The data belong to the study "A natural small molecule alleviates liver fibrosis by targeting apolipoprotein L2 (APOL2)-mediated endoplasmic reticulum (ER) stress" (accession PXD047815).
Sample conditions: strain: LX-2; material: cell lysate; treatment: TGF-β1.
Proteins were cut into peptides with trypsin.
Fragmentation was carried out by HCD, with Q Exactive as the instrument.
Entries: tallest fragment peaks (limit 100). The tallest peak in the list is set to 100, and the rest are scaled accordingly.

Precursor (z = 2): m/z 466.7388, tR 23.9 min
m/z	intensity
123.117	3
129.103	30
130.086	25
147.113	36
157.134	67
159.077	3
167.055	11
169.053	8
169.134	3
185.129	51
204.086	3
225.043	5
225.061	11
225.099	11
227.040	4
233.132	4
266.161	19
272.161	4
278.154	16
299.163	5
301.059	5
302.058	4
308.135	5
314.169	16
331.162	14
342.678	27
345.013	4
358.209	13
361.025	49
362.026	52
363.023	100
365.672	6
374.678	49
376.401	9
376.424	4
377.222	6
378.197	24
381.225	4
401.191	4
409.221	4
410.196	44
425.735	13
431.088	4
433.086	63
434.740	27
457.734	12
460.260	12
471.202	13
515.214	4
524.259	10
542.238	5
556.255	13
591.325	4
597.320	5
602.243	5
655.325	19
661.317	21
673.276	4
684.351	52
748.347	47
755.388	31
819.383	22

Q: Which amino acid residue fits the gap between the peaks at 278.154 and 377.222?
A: Peak-to-peak difference 99.068; matches valine (V), residue mass 99.068.

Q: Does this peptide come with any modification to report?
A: Yes - oxidation on M5.

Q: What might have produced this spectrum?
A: LASHM(+15.99)VMK (99%)

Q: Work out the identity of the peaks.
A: 129.103 is y1-18; 130.086 is y1-17; 147.113 is y1; 157.134 is a2; 159.077 is internal AS; 185.129 is b2; 225.099 is internal SH; 272.161 is b3; 278.154 is y2; 299.163 is y5-64(2+); 331.162 is y5(2+); 342.678 is y6-64(2+); 365.672 is y6-18(2+); 374.678 is y6(2+); 377.222 is y3; 378.197 is y7-64(2+); 381.225 is a4; 401.191 is y7-18(2+); 409.221 is b4; 410.196 is y7(2+); 434.740 is parent-64(2+); 457.734 is parent-18(2+); 460.260 is y4-64; 471.202 is internal SHM(+15.99)V; 515.214 is internal HM(+15.99)VM; 524.259 is y4; 556.255 is b5; 591.325 is b6-64; 597.320 is y5-64; 655.325 is b6; 661.317 is y5; 684.351 is y6-64; 748.347 is y6; 755.388 is y7-64; 819.383 is y7

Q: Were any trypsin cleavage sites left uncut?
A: Count: 0.

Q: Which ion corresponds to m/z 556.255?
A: At m/z 556.255: b5, corresponding to the first 5 residues (LASHM), charge 1+.